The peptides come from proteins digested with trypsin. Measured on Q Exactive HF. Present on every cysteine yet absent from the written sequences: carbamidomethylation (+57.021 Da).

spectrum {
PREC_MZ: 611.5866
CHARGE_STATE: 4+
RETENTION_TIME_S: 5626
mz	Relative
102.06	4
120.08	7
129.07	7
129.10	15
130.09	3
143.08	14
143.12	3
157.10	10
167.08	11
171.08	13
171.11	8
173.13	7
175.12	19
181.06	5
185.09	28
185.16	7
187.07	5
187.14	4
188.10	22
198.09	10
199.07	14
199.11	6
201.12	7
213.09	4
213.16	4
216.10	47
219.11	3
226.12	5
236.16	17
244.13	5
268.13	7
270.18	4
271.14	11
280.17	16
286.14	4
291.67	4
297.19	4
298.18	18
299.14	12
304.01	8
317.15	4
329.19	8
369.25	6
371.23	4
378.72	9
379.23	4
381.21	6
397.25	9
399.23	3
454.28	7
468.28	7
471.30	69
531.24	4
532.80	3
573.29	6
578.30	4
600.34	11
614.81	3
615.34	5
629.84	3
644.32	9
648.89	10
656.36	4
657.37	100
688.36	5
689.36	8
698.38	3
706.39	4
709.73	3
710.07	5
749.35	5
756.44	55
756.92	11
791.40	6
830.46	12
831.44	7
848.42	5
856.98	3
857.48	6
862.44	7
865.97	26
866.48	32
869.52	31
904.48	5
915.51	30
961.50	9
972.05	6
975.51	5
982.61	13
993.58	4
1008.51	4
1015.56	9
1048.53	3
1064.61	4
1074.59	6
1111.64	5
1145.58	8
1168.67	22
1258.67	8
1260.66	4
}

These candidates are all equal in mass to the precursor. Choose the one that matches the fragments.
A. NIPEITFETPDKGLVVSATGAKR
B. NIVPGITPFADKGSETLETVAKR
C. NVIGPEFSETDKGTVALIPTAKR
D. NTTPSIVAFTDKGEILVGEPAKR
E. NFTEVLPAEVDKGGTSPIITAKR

Candidate D: NTTPSIVAFTDKGEILVGEPAKR.

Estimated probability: 0.99
Peak annotations:
m/z 102.06: Imm-E
m/z 120.08: Imm-F
m/z 129.10: internal VG-CO
m/z 143.12: internal VA-CO
m/z 157.10: internal VG
m/z 167.08: internal PS-H2O
m/z 171.11: internal VA
m/z 173.13: internal SI-CO
m/z 175.12: y_1
m/z 185.09: internal PS
m/z 185.16: internal IV-CO
m/z 187.07: internal GE
m/z 188.10: a_2
m/z 198.09: b_2-H2O
m/z 199.07: b_2-NH3
m/z 199.11: internal TP
m/z 201.12: internal SI
m/z 213.16: internal IV
m/z 216.10: b_2
m/z 219.11: internal AF
m/z 236.16: y_4²⁺
m/z 244.13: internal DK
m/z 268.13: internal TPS-H2O
m/z 270.18: internal LVG
m/z 280.17: internal PSI-H2O
m/z 286.14: internal TPS
m/z 291.67: y_5-H2O²⁺
m/z 297.19: internal PAK
m/z 298.18: internal PSI
m/z 299.14: b_3-H2O
m/z 317.15: b_3
m/z 329.19: y_6²⁺
m/z 371.23: internal SIVA
m/z 378.72: y_7²⁺
m/z 397.25: internal PSIV
m/z 399.23: internal TPSI
m/z 454.28: y_4-NH3
m/z 468.28: internal PSIVA
m/z 471.30: y_4
m/z 600.34: y_5
m/z 648.89: y_12²⁺
m/z 657.37: y_6
m/z 706.39: y_13²⁺
m/z 709.73: y_20³⁺
m/z 710.07: y_20³⁺+i
m/z 756.44: y_7
m/z 756.92: y_14²⁺
m/z 830.46: y_15²⁺
m/z 856.98: y_16-H2O²⁺
m/z 857.48: y_16-H2O²⁺+i
m/z 865.97: y_16²⁺
m/z 866.48: y_16²⁺+i
m/z 869.52: y_8
m/z 915.51: y_17²⁺
m/z 972.05: y_18²⁺
m/z 982.61: y_9
m/z 1015.56: y_19²⁺
m/z 1111.64: y_10
m/z 1168.67: y_11